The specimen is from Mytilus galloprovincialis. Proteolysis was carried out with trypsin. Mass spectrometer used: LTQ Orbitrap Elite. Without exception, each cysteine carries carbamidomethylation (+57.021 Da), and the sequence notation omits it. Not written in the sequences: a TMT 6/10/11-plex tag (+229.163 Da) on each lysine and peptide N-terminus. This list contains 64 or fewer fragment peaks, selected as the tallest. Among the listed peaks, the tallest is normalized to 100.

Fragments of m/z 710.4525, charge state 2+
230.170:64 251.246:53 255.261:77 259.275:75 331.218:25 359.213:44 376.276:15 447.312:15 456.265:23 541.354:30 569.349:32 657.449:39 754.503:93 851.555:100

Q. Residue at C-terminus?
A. Lysine, symbol K.

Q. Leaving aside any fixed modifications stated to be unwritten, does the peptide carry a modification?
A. No.

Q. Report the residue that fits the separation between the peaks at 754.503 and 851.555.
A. The step is 97.052; proline (P) has residue mass 97.053 and matches it.

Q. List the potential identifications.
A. EPLPPPLAK
Certainty: very high, 99%

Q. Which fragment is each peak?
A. 376.276 (y1); 447.312 (y2); 657.449 (y4); 754.503 (y5); 851.555 (y6); 359.213 (b1); 456.265 (b2); 569.349 (b3); 331.218 (a1); 541.354 (a3); 230.170 (tag ion)

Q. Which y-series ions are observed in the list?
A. y1, y2, y4, y5 and y6.